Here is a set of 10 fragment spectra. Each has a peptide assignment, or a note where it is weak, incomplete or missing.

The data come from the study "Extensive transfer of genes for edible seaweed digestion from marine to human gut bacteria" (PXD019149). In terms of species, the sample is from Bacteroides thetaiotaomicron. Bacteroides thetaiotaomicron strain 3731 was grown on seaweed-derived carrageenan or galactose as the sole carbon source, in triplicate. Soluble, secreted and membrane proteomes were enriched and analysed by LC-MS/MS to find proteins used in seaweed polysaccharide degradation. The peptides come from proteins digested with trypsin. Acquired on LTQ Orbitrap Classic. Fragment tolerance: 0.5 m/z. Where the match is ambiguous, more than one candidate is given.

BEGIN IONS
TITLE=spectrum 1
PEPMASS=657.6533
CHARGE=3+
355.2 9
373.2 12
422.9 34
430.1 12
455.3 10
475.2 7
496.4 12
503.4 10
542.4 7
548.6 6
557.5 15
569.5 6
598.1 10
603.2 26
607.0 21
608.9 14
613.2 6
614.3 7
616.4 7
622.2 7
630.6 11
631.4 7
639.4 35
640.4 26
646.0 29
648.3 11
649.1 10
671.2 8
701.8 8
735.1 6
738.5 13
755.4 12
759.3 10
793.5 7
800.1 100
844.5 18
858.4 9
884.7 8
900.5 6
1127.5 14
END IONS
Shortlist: {"GQVTNMGAVNVM[+15.9949]TGVYTGR": "probable, 90%", "ATTVPVGEDQEPMLEQAR": "unlikely, 5%"}
More than one sequence is compatible with the scan.
Theoretical neutral mass: 1969.9350 Da
Precursor error: +1.6 ppm
Organism: Bacteroides thetaiotaomicron
Explained peaks (top candidate): 430.1 b9 2+ | 496.4 y4 | 557.5 y10 2+ | 603.2 a6 | 607.0 y11 2+ | 613.2 b6-H2O | 614.3 b6-NH3 | 671.2 y13 2+ or b7-NH3 | 738.5 b15 2+ | 759.3 b8 | 793.5 y15 2+ | 858.4 b9 | 900.5 y8

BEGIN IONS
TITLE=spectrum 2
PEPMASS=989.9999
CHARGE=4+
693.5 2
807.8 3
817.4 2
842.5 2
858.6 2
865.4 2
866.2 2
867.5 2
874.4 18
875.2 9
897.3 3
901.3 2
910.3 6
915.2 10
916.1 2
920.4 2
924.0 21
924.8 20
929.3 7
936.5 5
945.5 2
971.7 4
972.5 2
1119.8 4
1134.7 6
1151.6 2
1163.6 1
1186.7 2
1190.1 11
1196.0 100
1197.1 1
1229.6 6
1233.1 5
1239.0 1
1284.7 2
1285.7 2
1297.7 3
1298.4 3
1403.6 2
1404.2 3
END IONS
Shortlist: {"MLQPSPVERIPDGPTTPEVAYQMVKDETFAQTQPR": "possible, 60%", "other": "possible, 40%"}
Explained peaks: 1119.8 y19 2+ | 1196.0 y32 3+ | 1297.7 y23 2+

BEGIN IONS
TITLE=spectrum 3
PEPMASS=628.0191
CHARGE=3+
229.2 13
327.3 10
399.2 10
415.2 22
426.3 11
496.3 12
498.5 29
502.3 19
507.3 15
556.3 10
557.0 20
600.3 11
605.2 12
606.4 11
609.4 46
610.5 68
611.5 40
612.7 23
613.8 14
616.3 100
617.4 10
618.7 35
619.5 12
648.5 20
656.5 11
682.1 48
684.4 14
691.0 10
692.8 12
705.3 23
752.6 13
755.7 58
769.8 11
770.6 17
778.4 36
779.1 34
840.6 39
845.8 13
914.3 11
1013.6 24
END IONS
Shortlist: {"LAGLFPDAEVVNGTPLIR": "probable, 90%"}
Theoretical neutral mass: 1881.0360 Da
Precursor error: -0.3 ppm
Explained peaks: 498.5 y4 or b10-H2O 2+ | 502.3 b5 | 507.3 b10 2+ | 557.0 b11 2+ | 605.2 b12-H2O 2+ | 656.5 y6 | 682.1 y13-H2O 2+ | 691.0 y13 2+ | 692.8 b14 2+ | 752.6 y7-H2O | 755.7 y14-H2O 2+ | 770.6 y7 | 845.8 b17-H2O 2+ | 1013.6 b10

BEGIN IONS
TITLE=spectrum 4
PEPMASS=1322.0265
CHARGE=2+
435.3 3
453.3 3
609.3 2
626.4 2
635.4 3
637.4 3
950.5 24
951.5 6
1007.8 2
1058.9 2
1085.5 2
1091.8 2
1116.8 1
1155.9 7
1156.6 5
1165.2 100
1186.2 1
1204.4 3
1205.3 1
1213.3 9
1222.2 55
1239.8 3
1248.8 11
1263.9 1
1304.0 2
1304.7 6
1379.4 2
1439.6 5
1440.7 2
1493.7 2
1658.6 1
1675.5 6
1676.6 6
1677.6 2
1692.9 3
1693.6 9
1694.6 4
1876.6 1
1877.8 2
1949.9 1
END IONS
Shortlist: unidentified

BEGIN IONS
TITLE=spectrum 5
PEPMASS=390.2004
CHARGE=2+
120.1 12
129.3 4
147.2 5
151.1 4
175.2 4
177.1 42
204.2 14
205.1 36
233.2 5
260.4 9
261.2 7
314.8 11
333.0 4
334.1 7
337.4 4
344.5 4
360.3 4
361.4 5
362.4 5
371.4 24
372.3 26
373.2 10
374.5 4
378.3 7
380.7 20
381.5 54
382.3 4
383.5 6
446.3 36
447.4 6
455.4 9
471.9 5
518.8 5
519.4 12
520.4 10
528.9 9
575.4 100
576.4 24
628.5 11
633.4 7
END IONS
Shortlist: none found

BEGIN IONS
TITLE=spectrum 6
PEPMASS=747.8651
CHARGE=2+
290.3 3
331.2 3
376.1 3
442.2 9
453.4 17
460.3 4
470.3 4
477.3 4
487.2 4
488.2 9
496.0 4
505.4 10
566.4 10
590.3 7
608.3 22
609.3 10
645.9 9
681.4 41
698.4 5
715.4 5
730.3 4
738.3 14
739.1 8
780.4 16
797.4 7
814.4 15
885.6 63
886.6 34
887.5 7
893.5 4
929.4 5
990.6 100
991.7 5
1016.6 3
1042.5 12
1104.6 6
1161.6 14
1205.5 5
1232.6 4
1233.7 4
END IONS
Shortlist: none found

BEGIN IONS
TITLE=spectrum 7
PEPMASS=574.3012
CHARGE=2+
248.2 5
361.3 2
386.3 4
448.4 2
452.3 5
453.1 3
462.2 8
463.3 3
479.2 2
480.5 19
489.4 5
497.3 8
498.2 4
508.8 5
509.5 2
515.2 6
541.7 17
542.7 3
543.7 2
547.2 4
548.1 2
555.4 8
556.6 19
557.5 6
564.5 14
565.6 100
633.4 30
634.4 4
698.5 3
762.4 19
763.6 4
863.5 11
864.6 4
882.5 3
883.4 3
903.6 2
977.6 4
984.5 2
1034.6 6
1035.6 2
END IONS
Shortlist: no confident match

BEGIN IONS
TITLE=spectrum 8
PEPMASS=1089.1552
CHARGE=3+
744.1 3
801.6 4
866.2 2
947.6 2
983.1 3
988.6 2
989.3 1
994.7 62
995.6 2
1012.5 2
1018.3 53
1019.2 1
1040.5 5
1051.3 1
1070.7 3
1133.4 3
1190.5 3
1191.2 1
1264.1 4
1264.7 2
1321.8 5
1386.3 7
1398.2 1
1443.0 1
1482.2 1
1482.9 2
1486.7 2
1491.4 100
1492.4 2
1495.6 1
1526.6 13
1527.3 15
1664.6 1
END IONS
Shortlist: none found

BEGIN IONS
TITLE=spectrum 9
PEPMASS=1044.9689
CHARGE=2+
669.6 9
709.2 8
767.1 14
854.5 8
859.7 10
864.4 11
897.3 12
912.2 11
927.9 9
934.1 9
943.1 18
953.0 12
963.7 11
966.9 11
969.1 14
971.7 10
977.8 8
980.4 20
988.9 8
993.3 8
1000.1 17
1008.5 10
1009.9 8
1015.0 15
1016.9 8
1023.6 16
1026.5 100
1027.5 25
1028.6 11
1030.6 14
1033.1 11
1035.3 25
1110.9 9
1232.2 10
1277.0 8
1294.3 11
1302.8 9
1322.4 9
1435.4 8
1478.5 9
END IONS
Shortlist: no reliable match

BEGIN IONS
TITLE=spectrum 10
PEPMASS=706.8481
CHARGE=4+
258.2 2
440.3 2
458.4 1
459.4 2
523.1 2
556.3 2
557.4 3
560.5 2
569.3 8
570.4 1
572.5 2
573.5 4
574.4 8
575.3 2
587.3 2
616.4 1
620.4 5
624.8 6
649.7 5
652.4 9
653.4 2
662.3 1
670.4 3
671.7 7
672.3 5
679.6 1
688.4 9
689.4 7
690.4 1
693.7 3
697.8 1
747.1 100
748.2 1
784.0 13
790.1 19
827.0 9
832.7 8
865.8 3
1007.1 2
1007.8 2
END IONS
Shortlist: {"ETVQEPQPEQMEKPESKPSVQSSPK": "probable, 90%"}
Theoretical neutral mass: 2823.3597 Da
Precursor error: +1.3 ppm
Organism: Bacteroides thetaiotaomicron
Explained peaks: 569.3 b5-H2O | 570.4 b5-H2O isotope | 747.1 y20 3+ | 790.1 y21 3+ | 832.7 y22 3+ | 865.8 y23 3+ | 1007.1 y18 2+